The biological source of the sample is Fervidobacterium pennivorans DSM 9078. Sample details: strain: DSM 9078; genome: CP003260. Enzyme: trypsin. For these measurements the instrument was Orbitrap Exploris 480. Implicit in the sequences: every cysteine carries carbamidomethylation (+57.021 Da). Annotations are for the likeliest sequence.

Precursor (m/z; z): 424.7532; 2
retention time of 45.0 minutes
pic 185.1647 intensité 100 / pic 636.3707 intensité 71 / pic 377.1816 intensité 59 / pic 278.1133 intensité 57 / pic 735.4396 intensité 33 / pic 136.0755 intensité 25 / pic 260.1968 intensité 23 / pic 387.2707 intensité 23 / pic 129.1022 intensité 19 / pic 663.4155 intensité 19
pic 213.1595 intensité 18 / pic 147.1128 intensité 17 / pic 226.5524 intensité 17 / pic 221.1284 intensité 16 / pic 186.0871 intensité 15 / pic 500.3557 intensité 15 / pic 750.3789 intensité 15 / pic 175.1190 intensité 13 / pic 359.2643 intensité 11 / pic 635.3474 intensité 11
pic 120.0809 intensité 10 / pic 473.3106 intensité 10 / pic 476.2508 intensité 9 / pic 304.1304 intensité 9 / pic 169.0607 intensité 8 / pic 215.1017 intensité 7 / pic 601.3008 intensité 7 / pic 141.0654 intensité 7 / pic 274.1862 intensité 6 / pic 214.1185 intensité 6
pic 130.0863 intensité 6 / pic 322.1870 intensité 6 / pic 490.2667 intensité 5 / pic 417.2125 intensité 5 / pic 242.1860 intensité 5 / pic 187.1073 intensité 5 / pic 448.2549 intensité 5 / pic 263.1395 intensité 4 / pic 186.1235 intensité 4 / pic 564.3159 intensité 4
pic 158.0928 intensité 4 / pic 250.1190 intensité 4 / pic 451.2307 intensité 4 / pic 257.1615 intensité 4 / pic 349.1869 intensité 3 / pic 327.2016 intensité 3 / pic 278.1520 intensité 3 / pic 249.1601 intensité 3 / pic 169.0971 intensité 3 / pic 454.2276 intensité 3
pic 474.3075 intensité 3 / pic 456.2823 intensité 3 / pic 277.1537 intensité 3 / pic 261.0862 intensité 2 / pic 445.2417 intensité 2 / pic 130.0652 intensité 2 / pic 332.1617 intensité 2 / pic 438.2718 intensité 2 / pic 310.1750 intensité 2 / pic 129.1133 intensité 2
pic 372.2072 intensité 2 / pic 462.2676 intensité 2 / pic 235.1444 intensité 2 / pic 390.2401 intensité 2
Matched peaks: {"129.1133": "imm(R)", "136.0755": "imm(Y)", "158.0928": "a2", "169.0607": "b2-NH3", "175.1190": "y1", "186.0871": "b2", "257.1615": "y2-NH3", "274.1862": "y2", "387.2707": "y3", "500.3557": "y4", "663.4155": "y5"}
Proposed sequence: ANYLIVR
Assignment confidence: almost certain
Modifications: none
Chemical formula: C39H65N11O10
Precursor error: +0.3 ppm
Explained intensity: 17%
Bond coverage: 5 of 6
Source protein: Glucose-6-phosphate isomerase (pgi, H9UDI4)
Residues: 147-153
Observed mass: 847.492 Da
Order not shown by the fragments: A1-N2